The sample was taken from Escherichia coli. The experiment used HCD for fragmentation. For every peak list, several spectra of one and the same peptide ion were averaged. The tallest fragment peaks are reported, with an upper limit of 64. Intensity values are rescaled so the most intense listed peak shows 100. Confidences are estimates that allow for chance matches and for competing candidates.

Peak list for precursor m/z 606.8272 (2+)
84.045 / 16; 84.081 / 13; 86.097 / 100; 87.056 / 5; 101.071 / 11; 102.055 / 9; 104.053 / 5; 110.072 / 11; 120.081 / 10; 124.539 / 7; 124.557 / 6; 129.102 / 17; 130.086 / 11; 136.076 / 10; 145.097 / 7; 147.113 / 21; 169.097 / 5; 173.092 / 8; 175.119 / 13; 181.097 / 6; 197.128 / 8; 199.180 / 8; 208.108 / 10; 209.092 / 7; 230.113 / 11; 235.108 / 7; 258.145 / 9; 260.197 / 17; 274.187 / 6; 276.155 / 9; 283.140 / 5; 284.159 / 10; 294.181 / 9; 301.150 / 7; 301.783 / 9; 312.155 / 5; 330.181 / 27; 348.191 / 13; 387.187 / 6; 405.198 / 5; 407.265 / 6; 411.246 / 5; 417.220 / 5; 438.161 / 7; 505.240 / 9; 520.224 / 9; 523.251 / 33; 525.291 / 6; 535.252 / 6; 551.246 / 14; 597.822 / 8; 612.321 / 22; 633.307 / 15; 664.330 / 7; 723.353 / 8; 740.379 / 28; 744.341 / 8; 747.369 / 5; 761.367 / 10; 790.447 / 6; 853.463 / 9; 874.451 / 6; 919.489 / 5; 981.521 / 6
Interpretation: QPLLQIDEEK (firm)
Modified residues: none
Intensity explained: 43%
Cleavages seen: 7 of 9
Residues whose order the peaks leave open: Q1-L3
Marked peaks: immonium E-H2O (84.045), immonium K-NH3 (84.081), immonium L/I (86.097), a1 (101.071), immonium E (102.055), y1-H2O (129.102), y1-NH3 (130.086), y1 (147.113), b2-H2O (208.108), b2-NH3 (209.092), y2-H2O (258.145), y2 (276.155), y3-H2O (387.187), y3 (405.198), y4 (520.224), precursor-H2O²⁺ (597.822), y5 (633.307), y6-NH3 (744.341), y6 (761.367), b7-H2O (790.447), y7 (874.451), b8-H2O (919.489)